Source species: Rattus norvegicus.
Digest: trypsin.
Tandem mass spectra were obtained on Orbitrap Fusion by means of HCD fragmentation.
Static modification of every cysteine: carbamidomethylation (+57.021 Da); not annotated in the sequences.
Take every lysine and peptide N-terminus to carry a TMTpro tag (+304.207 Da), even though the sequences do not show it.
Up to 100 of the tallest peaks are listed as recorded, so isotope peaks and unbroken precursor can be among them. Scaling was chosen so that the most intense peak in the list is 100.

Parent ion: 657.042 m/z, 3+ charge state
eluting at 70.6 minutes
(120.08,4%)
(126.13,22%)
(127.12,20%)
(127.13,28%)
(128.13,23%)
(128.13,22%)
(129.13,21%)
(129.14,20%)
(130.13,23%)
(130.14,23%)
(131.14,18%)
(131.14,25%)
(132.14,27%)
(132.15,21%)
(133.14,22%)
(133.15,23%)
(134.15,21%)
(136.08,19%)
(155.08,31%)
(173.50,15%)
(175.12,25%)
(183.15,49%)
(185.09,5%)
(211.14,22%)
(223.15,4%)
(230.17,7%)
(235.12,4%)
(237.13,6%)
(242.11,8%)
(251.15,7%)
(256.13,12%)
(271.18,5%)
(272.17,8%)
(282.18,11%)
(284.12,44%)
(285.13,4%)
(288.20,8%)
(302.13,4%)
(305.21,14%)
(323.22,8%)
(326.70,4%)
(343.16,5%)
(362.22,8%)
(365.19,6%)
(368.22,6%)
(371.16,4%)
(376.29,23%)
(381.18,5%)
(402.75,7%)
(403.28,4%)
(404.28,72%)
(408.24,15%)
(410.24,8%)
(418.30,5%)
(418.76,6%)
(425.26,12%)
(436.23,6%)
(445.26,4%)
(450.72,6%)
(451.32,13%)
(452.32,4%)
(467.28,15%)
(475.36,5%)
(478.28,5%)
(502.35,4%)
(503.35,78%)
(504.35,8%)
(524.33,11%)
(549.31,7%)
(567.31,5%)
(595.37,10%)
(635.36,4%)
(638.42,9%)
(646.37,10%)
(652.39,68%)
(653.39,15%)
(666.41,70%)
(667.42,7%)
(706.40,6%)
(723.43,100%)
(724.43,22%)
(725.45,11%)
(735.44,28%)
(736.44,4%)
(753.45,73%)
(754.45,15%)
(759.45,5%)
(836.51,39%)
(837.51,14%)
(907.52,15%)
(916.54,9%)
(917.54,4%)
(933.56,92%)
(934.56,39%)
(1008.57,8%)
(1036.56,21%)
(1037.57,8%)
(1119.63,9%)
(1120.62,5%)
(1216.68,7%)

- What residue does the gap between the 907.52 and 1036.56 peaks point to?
  The peaks are 129.04 apart, matching glutamate (E) with residue mass 129.04.

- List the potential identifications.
  VVYSPGEPLAGAVHLR 0.99

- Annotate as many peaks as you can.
  y7+ 723.43, y9+ 933.56, b2+ 503.35, b4+ 753.45, b1+ 404.28, b3+ 666.41, y6+ 652.39, internal PL-CO 183.15, internal PGE 284.12, y9+ isotope 934.56, y8+ 836.51, internal PG 155.08, reporter 127.13, b4-H2O+ 735.44, reporter 132.14, reporter 131.14, y1+ 175.12, reporter 133.15, reporter 130.13, reporter 128.13, reporter 130.14, a1+ 376.29, reporter 126.13, reporter 133.14, internal PL 211.14, reporter 128.13, y7+ isotope 724.43, reporter 129.13, reporter 134.15, reporter 132.15, b7+ 1036.56, reporter 127.12, reporter 129.14, imm. Y 136.08, reporter 131.14, y3-NH3+ 408.24, b6+ 907.52, b4+ isotope 754.45, y9++ 467.28, y6+ isotope 653.39, intact tag 305.21, y8+ isotope 837.51, y3+ 425.26, internal PLA 282.18, y4+ 524.33, a4+ 725.45, y5+ 595.37, a3+ 638.42, y11+ 1119.63, y9-NH3+ 916.54, internal PLAGA 410.24, b7+ isotope 1037.57, y2+ 288.20, y7++ 362.22, internal SPG 242.11, b2+ isotope 504.35, a7+ 1008.57, internal HL 251.15, b3+ isotope 667.42, y12+ 1216.68, internal GAVH 365.19, y7-NH3+ 706.40, y8++ 418.76, internal VH 237.13, a2+ 475.36, y11+ isotope 1120.62, internal PGEP 381.18, y2-NH3+ 271.18, internal SP 185.09, internal PGE isotope 285.13, y6-NH3+ 635.36, internal SPGE 371.16, y6++ 326.70, b4-H2O+ isotope 736.44, internal HL-CO 223.15, y9-NH3+ isotope 917.54

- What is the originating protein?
  Arrestin domain-containing protein 1 (Arrdc1, B0BNL6), residues 16 to 31.

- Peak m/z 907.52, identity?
  m/z 907.52 is due to b6+, that is, the first 6 residues (VVYSPG), charge 1+.

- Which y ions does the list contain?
  y1, y2, y3, y4, y5, y6, y7, y8, y9, y11 and y12.

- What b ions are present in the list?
  b1, b2, b3, b4, b6 and b7.